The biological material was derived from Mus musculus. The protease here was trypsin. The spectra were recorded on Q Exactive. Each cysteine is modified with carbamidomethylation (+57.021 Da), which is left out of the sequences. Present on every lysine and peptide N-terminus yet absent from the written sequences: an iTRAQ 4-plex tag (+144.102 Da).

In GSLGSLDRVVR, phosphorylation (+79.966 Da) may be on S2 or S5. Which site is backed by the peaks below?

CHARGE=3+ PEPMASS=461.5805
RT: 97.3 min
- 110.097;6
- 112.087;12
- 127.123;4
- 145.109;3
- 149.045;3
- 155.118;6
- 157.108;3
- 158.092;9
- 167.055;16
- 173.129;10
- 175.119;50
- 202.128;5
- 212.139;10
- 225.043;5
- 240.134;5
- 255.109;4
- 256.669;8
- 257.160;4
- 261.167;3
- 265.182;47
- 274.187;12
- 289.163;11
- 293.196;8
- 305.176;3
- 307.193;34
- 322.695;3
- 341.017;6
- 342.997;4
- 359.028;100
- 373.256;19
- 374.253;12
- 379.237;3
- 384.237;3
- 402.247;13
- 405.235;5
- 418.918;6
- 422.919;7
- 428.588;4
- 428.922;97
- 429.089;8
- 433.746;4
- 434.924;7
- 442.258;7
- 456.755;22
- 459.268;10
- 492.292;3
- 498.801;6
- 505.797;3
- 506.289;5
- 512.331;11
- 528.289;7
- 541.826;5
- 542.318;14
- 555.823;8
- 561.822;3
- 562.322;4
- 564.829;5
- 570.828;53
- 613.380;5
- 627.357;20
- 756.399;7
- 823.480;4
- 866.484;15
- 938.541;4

It is S5, and not S2, that fits b2 at 289.163, b3 at 402.247 and b4 at 459.268. Result: site S5, GSLGS[+79.9663]LDRVVR.

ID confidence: confident, 99%
Ions assigned: [(112.087, "Imm-R-NH3"), (145.109, "tag ion"), (157.108, "y1-H2O"), (158.092, "y1-NH3"), (175.119, "y1"), (202.128, "b1"), (256.669, "y4-NH3^2"), (257.160, "y2-NH3"), (261.167, "a2"), (265.182, "y4^2"), (274.187, "y2"), (289.163, "b2"), (322.695, "y5^2"), (373.256, "y3"), (374.253, "a3"), (379.237, "y6^2"), (384.237, "b3-H2O"), (402.247, "b3"), (428.922, "precursor-H3PO4^3"), (442.258, "y8-H3PO4^2"), (456.755, "b8-H3PO4^2"), (459.268, "b4"), (498.801, "y9-H3PO4^2"), (506.289, "b9-H3PO4^2"), (512.331, "y4-NH3"), (528.289, "b5-H3PO4"), (542.318, "y10-H3PO4^2"), (555.823, "b10-H3PO4^2"), (627.357, "y5-NH3"), (756.399, "b7-H3PO4")]